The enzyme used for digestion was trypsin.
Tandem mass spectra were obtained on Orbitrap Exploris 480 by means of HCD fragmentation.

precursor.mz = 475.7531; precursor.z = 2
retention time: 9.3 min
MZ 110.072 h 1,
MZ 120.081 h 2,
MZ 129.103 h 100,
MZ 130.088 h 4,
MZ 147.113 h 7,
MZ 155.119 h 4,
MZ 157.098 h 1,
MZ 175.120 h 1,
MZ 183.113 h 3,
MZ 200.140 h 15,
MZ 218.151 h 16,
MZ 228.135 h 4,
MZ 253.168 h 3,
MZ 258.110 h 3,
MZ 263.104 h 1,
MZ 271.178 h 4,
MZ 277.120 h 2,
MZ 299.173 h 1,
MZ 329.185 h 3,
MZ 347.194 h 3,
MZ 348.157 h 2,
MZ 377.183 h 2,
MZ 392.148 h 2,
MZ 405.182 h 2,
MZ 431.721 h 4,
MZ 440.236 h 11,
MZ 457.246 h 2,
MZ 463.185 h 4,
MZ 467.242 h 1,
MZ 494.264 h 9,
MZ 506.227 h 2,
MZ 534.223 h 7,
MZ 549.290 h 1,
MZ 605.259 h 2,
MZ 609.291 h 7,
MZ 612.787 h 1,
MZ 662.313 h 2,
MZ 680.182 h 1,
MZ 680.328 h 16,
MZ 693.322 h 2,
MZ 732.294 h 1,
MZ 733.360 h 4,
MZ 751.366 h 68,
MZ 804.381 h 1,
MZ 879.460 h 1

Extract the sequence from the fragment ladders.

A neutral mass of 949.492 Da follows from the precursor at m/z 475.7531 with charge 2+.

y ladder, read from the C-terminal end, beginning with water plus a proton (19.018):
y1 147.113: +128.095 = K
y2 218.151: +71.038 = A
y3 347.194: +129.043 = E
y4 494.264: +147.070 = F
y5 609.291: +115.027 = D
y6 680.328: +71.037 = A
y7 751.366: +71.038 = A
y8 879.460: +128.094 = K
MH+ - last y ion: 71.04 = A

b series read N-terminus first; origin at a proton (1.007):
b2 200.140: +199.133 = possibly A + K
b3 271.178: +71.038 = A
b? 457.246: +186.068 = possibly W, or A + D, or E + G
b? 733.360: +276.114 = possibly E + F
Mass difference, last b ion to MH+ minus H2O: 199.13 = possibly A + K

Match: AKAADFEAK, calculated mass 949.487 Da.

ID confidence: 0.99
Matched peaks: immonium F at 120.081, y1-H2O+ at 129.103, y1-NH3+ at 130.088, y1+ at 147.113, b2-NH3+ at 183.113, b2+ at 200.140, y2+ at 218.151, b3-H2O+ at 253.168, int(AAD) at 258.110, int(DF) at 263.104, b3+ at 271.178, int(FE) at 277.120, y3-H2O+ at 329.185, y3+ at 347.194, int(FEA) at 348.157, int(DFE) at 392.148, int(AADF) at 405.182, y8-NH3++ at 431.721, y8++ at 440.236, b5+ at 457.246, int(ADFE) at 463.185, p-NH3++ at 467.242, y4+ at 494.264, y5+ at 609.291, y6-H2O+ at 662.313, y6+ at 680.328, b7+ at 733.360, y7+ at 751.366, y8+ at 879.460